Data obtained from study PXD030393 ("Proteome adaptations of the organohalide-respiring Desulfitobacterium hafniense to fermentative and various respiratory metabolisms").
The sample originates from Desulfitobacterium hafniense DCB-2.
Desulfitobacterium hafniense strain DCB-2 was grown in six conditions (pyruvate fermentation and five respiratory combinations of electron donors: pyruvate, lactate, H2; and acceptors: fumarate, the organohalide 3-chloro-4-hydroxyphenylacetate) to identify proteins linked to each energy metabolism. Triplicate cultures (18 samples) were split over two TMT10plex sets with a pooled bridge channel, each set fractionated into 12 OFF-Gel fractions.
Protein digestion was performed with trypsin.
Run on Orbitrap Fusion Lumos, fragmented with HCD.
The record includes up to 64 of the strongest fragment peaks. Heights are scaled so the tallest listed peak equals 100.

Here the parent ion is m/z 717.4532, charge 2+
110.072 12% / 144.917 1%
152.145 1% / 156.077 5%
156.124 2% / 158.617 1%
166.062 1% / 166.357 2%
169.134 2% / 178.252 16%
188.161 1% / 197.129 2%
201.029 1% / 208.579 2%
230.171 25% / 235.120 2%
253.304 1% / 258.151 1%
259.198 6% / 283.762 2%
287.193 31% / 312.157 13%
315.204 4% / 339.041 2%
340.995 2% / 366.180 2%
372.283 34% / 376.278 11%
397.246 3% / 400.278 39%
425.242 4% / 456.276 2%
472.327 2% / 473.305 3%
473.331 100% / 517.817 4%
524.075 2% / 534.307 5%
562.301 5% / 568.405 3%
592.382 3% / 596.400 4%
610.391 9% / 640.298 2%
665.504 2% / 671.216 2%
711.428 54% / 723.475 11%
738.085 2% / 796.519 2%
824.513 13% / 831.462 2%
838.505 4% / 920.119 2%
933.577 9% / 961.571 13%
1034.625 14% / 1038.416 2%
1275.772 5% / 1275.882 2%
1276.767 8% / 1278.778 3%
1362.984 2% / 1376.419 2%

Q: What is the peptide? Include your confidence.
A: [+229.1629]-GIPVDIHPK[+229.1629]
ID confidence: confident
Alternatives: nothing close

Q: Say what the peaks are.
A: 473.331 (y2) | 711.428 (b5) | 400.278 (b2) | 372.283 (a2) | 287.193 (b1) | 230.171 (cleaved tag) | 1034.625 (y7) | 824.513 (b6) | 312.157 (int PVD) | 961.571 (b7) | 110.072 (immonium H) | 376.278 (y1) | 723.475 (y4) | 933.577 (a7) | 610.391 (y3) | 259.198 (a1) | 562.301 (int PVDIH) | 596.400 (b4) | 517.817 (y7++) | 838.505 (y5) | 425.242 (int IPVD) | 592.382 (y3-H2O) | 568.405 (a4) | 796.519 (a6) | 197.129 (int PV) | 169.134 (int PV-CO) | 366.180 (int DIH) | 235.120 (int HP)

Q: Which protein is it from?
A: DNA gyrase subunit B (gyrB, B8FXX0), residues 87 to 95.